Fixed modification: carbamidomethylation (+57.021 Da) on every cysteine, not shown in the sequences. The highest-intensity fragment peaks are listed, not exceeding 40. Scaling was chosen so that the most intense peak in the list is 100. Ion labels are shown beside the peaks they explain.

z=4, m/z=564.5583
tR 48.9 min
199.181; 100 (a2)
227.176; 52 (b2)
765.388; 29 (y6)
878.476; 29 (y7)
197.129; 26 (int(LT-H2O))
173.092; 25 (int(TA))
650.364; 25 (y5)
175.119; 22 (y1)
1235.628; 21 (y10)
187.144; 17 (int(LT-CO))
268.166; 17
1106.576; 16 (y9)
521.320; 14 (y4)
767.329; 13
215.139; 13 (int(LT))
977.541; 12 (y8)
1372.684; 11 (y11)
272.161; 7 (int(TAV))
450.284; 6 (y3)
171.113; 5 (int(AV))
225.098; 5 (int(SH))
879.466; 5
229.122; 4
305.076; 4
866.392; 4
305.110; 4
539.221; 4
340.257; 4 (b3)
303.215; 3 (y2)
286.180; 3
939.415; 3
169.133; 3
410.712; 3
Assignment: LLLTAVANSHEEVIDEAFKR, very strong, 99%
Modified residues: none; Theoretical neutral mass: 2254.1957 Da; Precursor error: +3.7 ppm; Explained intensity: 87%; Bond coverage: 13 of 19; Source protein: Leukotriene A-4 hydrolase homolog (SMACR_09169, A0A8S9A0X3); Species: Sordaria macrospora; Measured neutral mass: 2254.204 Da; Order taken from the database: T4-S9

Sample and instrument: The analysed material came from Sordaria macrospora. Recorded for this sample: genotype: wild type; medium: SWG medium. The proteins had been digested by trypsin. Mass spectrometer Q Exactive HF, fragmentation HCD.